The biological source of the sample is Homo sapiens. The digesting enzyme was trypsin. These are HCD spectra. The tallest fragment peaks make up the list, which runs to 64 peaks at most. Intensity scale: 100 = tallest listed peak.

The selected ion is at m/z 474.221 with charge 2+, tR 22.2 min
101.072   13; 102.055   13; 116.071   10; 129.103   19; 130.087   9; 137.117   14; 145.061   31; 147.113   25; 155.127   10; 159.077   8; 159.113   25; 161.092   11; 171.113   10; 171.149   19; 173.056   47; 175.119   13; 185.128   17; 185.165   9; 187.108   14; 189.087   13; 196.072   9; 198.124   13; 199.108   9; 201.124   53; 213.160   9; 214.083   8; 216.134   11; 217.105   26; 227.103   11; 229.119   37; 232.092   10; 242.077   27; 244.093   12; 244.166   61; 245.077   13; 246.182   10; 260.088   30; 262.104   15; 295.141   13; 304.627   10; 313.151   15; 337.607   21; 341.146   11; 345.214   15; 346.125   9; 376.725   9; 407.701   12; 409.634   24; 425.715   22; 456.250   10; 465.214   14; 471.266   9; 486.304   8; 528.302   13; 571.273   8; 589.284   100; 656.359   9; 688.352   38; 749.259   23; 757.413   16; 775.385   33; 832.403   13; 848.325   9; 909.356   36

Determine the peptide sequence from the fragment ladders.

The 2+ precursor at m/z 474.221 corresponds to a neutral mass of 946.427 Da.

Reading the y ions from the C-terminus, with water plus a proton (19.018) as the start:
y1 147.113: +128.095 = K
y2 244.166: +97.053 = P
y3 345.214: +101.048 = T
y5 589.284: +244.070 = a gap consistent with D + E, or M(+15.99) + P
y6 688.352: +99.068 = V
y7 775.385: +87.033 = S
y8 832.403: +57.018 = G
Spacing between the final y ion and MH+: 115.03 = perhaps D

b ions in order from the N-terminus, measured from a proton (1.007):
b2 173.056: +172.049 = a gap consistent with D + G
b3 260.088: +87.032 = S

Reading, N- to C-terminus: (115.03 Da)GSV(244.070 Da)TPK (unresolved stretches are given as masses).

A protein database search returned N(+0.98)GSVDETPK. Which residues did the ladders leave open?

- N(+0.98): calculated 115.027, observed 115.03
- DE: calculated 244.070, observed 244.070
Calculated mass 946.424 Da; observed 946.427 Da.

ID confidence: 99%
Annotated peaks: 102.055 = imm(E) | 129.103 = y1-H2O | 130.087 = y1-NH3 | 145.061 = a2 | 147.113 = y1 | 159.113 = internal SV-CO | 171.113 = internal TP-CO | 173.056 = b2 | 187.108 = internal SV | 199.108 = internal TP | 229.119 = y4-NH3 2+ | 232.092 = a3 | 242.077 = b3-H2O | 244.166 = y2 | 245.077 = internal DE | 260.088 = b3 | 341.146 = b4-H2O | 345.214 = y3 | 346.125 = internal DET | 407.701 = y8-H2O 2+ | 456.250 = y4-H2O | 465.214 = parent-H2O 2+ | 571.273 = y5-H2O | 589.284 = y5 | 688.352 = y6 | 775.385 = y7 | 832.403 = y8